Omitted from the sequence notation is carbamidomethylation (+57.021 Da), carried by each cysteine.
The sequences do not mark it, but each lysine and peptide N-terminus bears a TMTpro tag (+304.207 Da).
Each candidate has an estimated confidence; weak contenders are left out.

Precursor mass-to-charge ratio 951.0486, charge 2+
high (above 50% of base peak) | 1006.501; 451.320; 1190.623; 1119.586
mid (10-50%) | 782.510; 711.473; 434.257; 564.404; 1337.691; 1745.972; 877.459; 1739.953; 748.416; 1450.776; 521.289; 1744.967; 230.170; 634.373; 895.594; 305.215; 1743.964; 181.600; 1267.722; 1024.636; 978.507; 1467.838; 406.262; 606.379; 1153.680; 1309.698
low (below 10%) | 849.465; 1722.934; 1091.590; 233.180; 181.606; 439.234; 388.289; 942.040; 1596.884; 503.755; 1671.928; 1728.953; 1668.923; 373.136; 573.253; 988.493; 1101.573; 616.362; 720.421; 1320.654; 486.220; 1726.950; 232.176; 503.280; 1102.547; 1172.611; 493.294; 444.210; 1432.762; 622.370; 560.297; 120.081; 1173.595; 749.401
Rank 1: ESLNEEIAFLK - high
Modifications: only the fixed ones; Theoretical neutral mass: 1900.0803 Da; Intensity explained: 78%; Protein match: Desmin (Des, P31001); Residues: 229-239; Organism: Mus musculus; Residues whose order the peaks leave open: none
Fragment ions:
* 451.32 = y1+
* 564.40 = y2+
* 711.47 = y3+
* 782.51 = y4+
* 895.59 = y5+
* 1024.64 = y6+
* 1153.68 = y7+
* 1267.72 = y8+
* 1467.84 = y10+
* 434.26 = b1+
* 521.29 = b2+
* 634.37 = b3+
* 748.42 = b4+
* 877.46 = b5+
* 1006.50 = b6+
* 1119.59 = b7+
* 1190.62 = b8+
* 1337.69 = b9+
* 1450.78 = b10+
* 503.28 = b2-H2O+
* 616.36 = b3-H2O+
* 988.49 = b6-H2O+
* 1101.57 = b7-H2O+
* 1172.61 = b8-H2O+
* 1173.60 = b8-NH3+
* 1320.65 = b9-NH3+
* 1432.76 = b10-H2O+
* 406.26 = a1+
* 493.29 = a2+
* 606.38 = a3+
* 720.42 = a4+
* 849.47 = a5+
* 978.51 = a6+
* 1091.59 = a7+
* 1309.70 = a9+
* 942.04 = p-H2O++
* 373.14 = int. NEE
* 444.21 = int. SLNE
* 486.22 = int. LNEE
* 120.08 = immonium F
* 305.22 = intact tag

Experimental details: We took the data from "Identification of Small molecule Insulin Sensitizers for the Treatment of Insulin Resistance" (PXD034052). The specimen is from Mus musculus. Experimental condition: multiplex: pooled TMTpro-16plex channels of mixed experimental conditions. The protease here was trypsin. Spectra from Orbitrap Eclipse, fragmentation method HCD.